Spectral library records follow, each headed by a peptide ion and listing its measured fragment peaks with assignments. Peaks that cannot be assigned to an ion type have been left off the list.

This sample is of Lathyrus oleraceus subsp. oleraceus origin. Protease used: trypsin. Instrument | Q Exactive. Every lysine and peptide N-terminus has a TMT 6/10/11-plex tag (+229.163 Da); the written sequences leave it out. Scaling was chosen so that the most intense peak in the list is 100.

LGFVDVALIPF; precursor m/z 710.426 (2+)
166.086 = 1 y1
215.103 = 2 int. VD
230.170 = 7 tag ion
263.139 = 40 y2
315.259 = 3 a1
343.254 = 6 b1
400.276 = 7 b2
519.350 = 7 a3
547.344 = 19 b3
618.417 = 4 a4
646.411 = 13 b4
761.439 = 100 b5
832.513 = 5 a6
860.508 = 38 b6
903.550 = 5 a7
931.545 = 41 b7
1016.634 = 3 a8
1044.631 = 7 b8
P(correct): 0.99

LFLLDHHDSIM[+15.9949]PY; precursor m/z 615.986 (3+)
110.072 = 65 imm. H
120.081 = 5 imm. F
136.076 = 3 imm. Y
182.081 = 3 y1
225.098 = 3 int. DH-CO
230.170 = 26 tag ion
247.130 = 3 int. HH-CO
253.093 = 20 int. DH
261.160 = 1 int. FL
275.125 = 8 int. HH
279.134 = 65 y2
315.259 = 9 a1
322.114 = 8 int. HDS-H2O
340.125 = 7 int. HDS
343.254 = 22 b1
362.170 = 2 y3-CH4SO
366.177 = 1 int. LDH
390.152 = 6 int. DHH
453.209 = 1 int. HDSI
462.328 = 5 a2
477.184 = 3 int. HHDS
490.323 = 35 b2
505.178 = 2 int. DHHD
575.413 = 4 a3
603.407 = 35 b3
677.312 = 3 y6-CH4SO
688.495 = 1 a4
716.491 = 16 b4
831.518 = 100 b5
940.583 = 17 a6
950.566 = 9 b6-H2O
968.577 = 39 b6
1077.640 = 14 a7
1087.629 = 2 b7-H2O
1105.636 = 11 b7
1202.651 = 19 b8-H2O
1220.662 = 53 b8
1279.702 = 8 a9
1289.684 = 30 b9-H2O
1307.694 = 21 b9
1402.771 = 2 b10-H2O
P(correct): 0.95